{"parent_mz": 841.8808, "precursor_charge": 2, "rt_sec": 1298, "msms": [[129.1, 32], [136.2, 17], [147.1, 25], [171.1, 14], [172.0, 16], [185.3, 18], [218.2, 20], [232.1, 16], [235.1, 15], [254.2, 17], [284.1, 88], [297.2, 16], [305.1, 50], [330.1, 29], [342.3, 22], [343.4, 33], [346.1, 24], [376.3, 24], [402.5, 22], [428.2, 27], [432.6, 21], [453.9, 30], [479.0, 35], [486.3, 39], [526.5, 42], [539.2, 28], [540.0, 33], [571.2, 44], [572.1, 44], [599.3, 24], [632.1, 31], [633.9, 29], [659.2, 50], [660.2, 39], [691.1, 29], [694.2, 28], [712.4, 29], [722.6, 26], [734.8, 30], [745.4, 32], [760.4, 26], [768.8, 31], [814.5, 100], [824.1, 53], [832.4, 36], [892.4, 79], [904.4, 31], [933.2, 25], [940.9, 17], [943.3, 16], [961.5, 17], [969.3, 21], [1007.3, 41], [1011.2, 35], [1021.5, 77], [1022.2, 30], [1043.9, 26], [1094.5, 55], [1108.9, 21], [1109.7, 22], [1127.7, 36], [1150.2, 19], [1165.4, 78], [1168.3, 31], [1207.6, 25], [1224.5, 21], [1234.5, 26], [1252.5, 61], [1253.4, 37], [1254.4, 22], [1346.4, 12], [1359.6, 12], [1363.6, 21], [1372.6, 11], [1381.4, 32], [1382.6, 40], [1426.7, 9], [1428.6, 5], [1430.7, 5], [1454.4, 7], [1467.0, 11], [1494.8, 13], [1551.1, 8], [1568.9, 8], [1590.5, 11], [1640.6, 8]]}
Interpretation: STLESGSEGLCDQASAK
Confidence: very strong, 99%
Formula: C66H111N19O30S
Share of listed intensity explained: 30%
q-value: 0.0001
Order taken from the database: S1-T2, G6-S7, G9-L10, C11-Q13
Annotation: 147.1 -> y1, 218.2 -> y2, 305.1 -> y3, 376.3 -> y4, 892.4 -> y9, 1021.5 -> y10, 1165.4 -> y12, 1252.5 -> y13, 1381.4 -> y14, 1494.8 -> y15, 961.5 -> b10, 129.1 -> y1-H2O, 486.3 -> y5-H2O, 1234.5 -> y13-H2O, 171.1 -> b2-H2O, 172.0 -> b2-NH3, 284.1 -> b3-H2O, 943.3 -> b10-H2O, 1253.4 -> y13+i

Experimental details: Sample source (organism): Xenopus laevis. Sample conditions: material: egg extract; extract: biotinylated H3.3 N-terminal tail peptide pull-down, streptavidin beads. The protein sample was treated with trypsin for digestion. For these measurements the instrument was Orbitrap Fusion and fragmentation was done by HCD. Fragment m/z values are accurate only to about 0.5.